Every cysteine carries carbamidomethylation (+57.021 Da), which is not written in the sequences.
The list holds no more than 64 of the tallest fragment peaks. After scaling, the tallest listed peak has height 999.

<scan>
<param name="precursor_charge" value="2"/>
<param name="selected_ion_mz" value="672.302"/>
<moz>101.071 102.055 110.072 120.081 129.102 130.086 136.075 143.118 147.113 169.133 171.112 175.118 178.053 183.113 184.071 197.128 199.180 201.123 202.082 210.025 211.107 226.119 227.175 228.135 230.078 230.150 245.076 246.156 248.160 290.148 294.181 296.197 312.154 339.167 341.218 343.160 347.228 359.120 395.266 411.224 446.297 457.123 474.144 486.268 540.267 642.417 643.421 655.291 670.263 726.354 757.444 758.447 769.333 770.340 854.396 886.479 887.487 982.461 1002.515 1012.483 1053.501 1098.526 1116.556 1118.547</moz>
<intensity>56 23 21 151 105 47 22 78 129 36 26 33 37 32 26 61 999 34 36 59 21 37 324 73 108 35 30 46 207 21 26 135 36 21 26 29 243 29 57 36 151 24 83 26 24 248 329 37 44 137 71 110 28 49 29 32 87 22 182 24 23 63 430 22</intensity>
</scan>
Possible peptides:
#1 GIGDM[Oxidation]SCDVVFK (prob. 90%)
Chemical formula: C56H90N14O20S2
Matched intensity: 11%
Backbone bonds with an ion: 5 of 11
Order not fixed by the main ion series: G1-I2, M5-V10
Annotation: F immonium 120.081, y1-H2O 129.102, y1-NH3 130.086, a2 143.118, y1 147.113, b2 171.112, b3 228.135, y2 294.181, b4 343.160

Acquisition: Protein digestion was performed with trypsin. Tandem mass spectra were obtained on Orbitrap Fusion. Fragment m/z values are singly charged equivalents where a charge could be assigned, and as recorded otherwise.